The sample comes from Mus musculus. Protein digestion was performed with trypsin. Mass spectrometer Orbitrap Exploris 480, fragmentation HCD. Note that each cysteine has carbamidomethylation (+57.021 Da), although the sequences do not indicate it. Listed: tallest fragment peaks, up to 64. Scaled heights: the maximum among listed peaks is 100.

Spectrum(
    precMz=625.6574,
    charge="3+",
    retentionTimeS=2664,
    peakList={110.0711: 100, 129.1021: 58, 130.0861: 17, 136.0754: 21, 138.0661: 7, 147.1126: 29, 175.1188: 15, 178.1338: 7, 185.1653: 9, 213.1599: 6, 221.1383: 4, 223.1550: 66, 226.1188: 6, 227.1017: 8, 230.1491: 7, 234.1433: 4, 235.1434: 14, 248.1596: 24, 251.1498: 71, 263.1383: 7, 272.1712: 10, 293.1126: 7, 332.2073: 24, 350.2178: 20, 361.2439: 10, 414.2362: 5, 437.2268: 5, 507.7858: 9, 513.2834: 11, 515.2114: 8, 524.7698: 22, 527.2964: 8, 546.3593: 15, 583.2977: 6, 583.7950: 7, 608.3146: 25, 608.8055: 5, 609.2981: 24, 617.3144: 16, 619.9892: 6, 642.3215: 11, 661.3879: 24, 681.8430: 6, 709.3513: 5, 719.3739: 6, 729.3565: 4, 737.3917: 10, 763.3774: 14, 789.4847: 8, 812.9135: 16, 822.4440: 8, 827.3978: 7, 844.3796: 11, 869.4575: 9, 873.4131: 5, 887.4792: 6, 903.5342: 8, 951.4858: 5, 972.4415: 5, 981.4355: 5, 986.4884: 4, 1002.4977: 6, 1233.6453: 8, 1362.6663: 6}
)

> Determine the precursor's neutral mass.
The value is 1873.950 Da, the product of (m/z − 1.00728) and 3.

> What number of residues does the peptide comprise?
It has 16 residues.

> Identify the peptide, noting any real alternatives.
HLVYESDQNKDGKLTK (prob. 99%)

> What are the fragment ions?
110.0711 = immonium H | 129.1021 = y1-H2O | 130.0861 = y1-NH3 | 136.0754 = immonium Y | 147.1126 = y1 | 185.1653 = int LV-CO | 213.1599 = int LV | 223.1550 = a2 | 230.1491 = y2-H2O | 235.1434 = int VY-CO | 248.1596 = y2 | 251.1498 = b2 | 263.1383 = int VY | 293.1126 = int YE | 332.2073 = b3-H2O | 350.2178 = b3 | 361.2439 = y3 | 414.2362 = int DGKL | 507.7858 = y9-NH3²⁺ | 513.2834 = b4 | 546.3593 = y5 | 608.3146 = y11-H2O²⁺ | 608.8055 = y11-NH3²⁺ | 617.3144 = y11²⁺ | 619.9892 = precursor-NH3³⁺ | 642.3215 = b5 | 661.3879 = y6 | 681.8430 = y12²⁺ | 729.3565 = b6 | 763.3774 = y13²⁺ | 789.4847 = y7 | 812.9135 = y14²⁺ | 844.3796 = b7 | 869.4575 = y15²⁺ | 903.5342 = y8 | 972.4415 = b8 | 1233.6453 = y11 | 1362.6663 = y12